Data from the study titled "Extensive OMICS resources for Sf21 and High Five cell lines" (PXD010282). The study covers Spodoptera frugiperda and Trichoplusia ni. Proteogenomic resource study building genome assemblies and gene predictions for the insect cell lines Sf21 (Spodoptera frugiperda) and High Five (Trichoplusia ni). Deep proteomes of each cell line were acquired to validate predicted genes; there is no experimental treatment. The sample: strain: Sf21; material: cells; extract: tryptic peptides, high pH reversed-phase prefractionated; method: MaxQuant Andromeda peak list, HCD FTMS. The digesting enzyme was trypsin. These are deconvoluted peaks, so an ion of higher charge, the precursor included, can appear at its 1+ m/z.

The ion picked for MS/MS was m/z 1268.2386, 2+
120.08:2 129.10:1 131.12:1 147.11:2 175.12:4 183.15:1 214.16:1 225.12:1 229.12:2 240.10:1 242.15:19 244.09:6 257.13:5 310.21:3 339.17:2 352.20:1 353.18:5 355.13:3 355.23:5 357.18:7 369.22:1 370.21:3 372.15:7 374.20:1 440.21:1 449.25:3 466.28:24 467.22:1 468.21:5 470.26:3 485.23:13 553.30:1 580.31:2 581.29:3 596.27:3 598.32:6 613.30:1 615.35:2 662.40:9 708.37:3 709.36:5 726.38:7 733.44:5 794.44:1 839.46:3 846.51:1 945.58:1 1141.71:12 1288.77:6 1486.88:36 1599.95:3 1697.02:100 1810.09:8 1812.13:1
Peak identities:
175.12: y1 +R
369.22: y3 +PP
466.28: y4 +P
662.40: y6 +PV
733.44: y7 +A
846.51: y8 +L
945.58: y9 +V
1141.71: y11 +PV
1288.77: y12 +F
1486.88: y14 +PT
1599.95: y15 +L
1697.02: y16 +P
1810.09: y17 +L
242.15: b2 +LQ
355.23: b3 +I
470.26: b4 +D
598.32: b5 +Q
726.38: b6 +Q
839.46: b7 +L
352.20: y3-NH3
449.25: y4-NH3
225.12: b2-NH3
580.31: b5-H2O
581.29: b5-NH3
708.37: b6-H2O
709.36: b6-NH3
214.16: a2
229.12: internal-ID
244.09: internal-DQ
257.13: internal-QQ
357.18: internal-QID
370.21: internal-QQL
372.15: internal-DQQ
485.23: internal-QIDQ
120.08: F immonium
Peptide candidates:
#1 LQIDQQLPLPTFPVVLAPVPPPR | 0.99
Error: +0.1 ppm | Intensity explained: 89% | Bonds covered: 17 of 22 | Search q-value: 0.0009 | Measured neutral mass: 2534.463 Da